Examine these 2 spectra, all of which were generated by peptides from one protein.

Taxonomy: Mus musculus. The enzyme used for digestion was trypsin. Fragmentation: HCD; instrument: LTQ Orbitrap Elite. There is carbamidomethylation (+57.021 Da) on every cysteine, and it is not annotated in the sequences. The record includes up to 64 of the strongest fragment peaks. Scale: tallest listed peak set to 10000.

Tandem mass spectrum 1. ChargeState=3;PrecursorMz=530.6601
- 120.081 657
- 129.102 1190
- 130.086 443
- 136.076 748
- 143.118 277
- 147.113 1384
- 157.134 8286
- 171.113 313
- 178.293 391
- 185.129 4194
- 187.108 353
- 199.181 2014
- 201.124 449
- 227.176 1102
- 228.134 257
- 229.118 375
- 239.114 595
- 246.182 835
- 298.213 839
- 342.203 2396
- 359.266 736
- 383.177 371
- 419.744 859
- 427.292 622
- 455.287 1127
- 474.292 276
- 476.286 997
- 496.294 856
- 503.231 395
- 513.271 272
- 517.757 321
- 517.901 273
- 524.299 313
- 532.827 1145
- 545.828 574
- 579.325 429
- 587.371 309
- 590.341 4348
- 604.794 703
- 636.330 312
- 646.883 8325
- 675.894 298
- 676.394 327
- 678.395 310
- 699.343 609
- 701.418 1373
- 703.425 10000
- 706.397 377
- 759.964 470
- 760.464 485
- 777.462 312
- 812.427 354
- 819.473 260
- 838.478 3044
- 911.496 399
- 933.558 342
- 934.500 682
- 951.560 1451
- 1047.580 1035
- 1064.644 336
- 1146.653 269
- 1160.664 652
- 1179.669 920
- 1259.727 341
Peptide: ALILDIIHNIDIVK (firm)
Peaks accounted for:
129.102: y_1-H2O
130.086: y_1-NH3
147.113: y_1
157.134: a_2
185.129: b_2
199.181: int(LI-CO)
201.124: int(LD-CO)
227.176: int(LI)
228.134: int(NI)
229.118: int(LD)
246.182: y_2
298.213: b_3
342.203: y_6-H2O^2+
359.266: y_3
419.744: y_7^2+
455.287: int(LILD)
474.292: y_4
476.286: y_8^2+
532.827: y_9^2+
587.371: y_5
590.341: y_10^2+
646.883: y_11^2+
701.418: y_6
703.425: y_12^2+
759.964: y_13^2+
760.464: y_13^2+ M+1
838.478: y_7
933.558: y_8-H2O
951.560: y_8
1064.644: y_9
1179.669: y_10

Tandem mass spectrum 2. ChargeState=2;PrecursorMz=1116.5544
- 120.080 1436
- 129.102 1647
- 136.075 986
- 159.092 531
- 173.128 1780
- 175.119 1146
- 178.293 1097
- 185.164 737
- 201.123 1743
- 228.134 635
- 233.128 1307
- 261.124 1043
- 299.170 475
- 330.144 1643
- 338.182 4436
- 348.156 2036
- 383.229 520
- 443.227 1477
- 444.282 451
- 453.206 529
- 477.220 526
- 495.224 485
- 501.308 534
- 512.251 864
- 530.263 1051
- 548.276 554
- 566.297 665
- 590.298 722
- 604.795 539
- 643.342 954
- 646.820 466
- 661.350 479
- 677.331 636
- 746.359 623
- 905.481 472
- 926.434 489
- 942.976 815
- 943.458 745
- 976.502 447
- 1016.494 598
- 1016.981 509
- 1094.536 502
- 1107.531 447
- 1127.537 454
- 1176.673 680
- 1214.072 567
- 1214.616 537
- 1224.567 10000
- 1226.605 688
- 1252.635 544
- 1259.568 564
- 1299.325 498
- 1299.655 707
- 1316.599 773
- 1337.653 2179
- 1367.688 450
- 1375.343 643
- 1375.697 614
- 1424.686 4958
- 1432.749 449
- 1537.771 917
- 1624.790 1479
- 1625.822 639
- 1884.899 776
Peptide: SIFPYSISLPNSCSILDYR (firm)
Peaks accounted for:
120.080: imm. F
136.075: imm. Y
173.128: a_2
175.119: y_1
201.123: b_2
233.128: int(PY-CO)
261.124: int(PY)
330.144: int(PYS-H2O)
338.182: y_2
348.156: int(PYS)
453.206: y_3
495.224: int(FPYS)
548.276: y_4-H2O
566.297: y_4
590.298: b_5-H2O
677.331: b_6-H2O
926.434: y_7
1016.494: y_17^2+
1224.567: y_10
1337.653: y_11
1424.686: y_12
1537.771: y_13
1624.790: y_14
1884.899: y_16

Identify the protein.
Cytoplasmic dynein 2 heavy chain 1 (Dync2h1, Q45VK7).